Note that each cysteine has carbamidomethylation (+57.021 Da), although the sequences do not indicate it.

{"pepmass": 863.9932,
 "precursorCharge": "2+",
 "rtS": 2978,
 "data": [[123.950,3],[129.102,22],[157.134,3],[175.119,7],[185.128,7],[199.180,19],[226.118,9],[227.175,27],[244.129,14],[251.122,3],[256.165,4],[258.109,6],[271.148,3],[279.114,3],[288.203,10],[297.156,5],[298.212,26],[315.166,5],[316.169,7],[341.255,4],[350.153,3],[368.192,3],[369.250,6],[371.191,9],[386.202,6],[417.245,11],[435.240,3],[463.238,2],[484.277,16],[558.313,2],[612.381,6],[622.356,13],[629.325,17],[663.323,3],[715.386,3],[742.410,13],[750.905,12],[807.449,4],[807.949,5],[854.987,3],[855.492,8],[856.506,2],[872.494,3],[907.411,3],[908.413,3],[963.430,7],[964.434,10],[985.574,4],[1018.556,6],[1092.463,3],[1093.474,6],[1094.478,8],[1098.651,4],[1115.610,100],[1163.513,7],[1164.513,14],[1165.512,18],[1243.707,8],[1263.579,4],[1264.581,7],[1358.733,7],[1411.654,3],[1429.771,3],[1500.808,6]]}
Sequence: ILAADKPYILPDELR
Chance of being right: 99%
Competing matches: none close
Elemental formula: C80H131N19O23; Precursor mass error: +3.1 ppm; Share of listed intensity explained: 69%; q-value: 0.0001; Observed mass: 1725.972 Da; Order not shown by the fragments: P11-D12
Peaks accounted for:
| m/z | ion |
|---|---|
| 175.119 | y1 |
| 288.203 | y2 |
| 417.245 | y3 |
| 629.325 | y5 |
| 742.410 | y6 |
| 855.492 | y7 |
| 1018.556 | y8 |
| 1115.610 | y9 |
| 558.313 | y9++ |
| 1243.707 | y10 |
| 622.356 | y10++ |
| 1358.733 | y11 |
| 1429.771 | y12 |
| 715.386 | y12++ |
| 1500.808 | y13 |
| 750.905 | y13++ |
| 807.449 | y14++ |
| 227.175 | b2 |
| 298.212 | b3 |
| 369.250 | b4 |
| 484.277 | b5 |
| 872.494 | b8 |
| 985.574 | b9 |
| 1098.651 | b10 |
| 199.180 | a2 |
| 341.255 | a4 |
| 854.987 | p-H2O++ |
| 244.129 | internal DK |
| 256.165 | internal LAA |
| 258.109 | internal AAD |
| 315.166 | internal ADK |
| 371.191 | internal LAAD |
| 386.202 | internal AADK |
| 807.949 | y14++ isotope |
Looks chimeric with: LAMFVAEGGADCLQSR (2+), giving b2 185.128, b3 316.169, b4 463.238, y5 663.323, y9 963.430, y11 1163.513

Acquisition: Sample: Psylliodes chrysocephalus. Digested with trypsin. Spectra were recorded on Q Exactive using HCD fragmentation.